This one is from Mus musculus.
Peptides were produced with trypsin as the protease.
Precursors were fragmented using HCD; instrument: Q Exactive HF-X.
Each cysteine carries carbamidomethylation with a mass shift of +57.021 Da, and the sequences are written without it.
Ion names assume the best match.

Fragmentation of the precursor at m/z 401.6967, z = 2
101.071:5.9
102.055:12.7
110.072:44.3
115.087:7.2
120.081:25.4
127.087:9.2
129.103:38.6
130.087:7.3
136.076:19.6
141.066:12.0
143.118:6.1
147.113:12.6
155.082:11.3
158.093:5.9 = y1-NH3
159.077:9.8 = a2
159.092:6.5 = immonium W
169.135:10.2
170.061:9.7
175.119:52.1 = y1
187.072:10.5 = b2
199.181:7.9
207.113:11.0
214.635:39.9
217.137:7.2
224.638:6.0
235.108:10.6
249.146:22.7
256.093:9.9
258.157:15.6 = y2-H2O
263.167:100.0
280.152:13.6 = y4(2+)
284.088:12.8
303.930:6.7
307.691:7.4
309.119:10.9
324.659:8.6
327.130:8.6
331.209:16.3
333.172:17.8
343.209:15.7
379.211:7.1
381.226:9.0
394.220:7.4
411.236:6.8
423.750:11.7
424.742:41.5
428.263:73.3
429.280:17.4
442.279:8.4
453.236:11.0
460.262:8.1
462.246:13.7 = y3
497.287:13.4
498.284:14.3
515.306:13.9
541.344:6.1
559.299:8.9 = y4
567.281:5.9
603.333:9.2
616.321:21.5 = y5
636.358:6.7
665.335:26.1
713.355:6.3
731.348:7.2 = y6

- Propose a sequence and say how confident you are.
  ADGPWTR (prob. 98%)
Likely interfering peptide: KGHAVGDIPGVR [z=3] - y3 331.209, b4 394.220, y4 428.263, y5 541.344, b7 665.335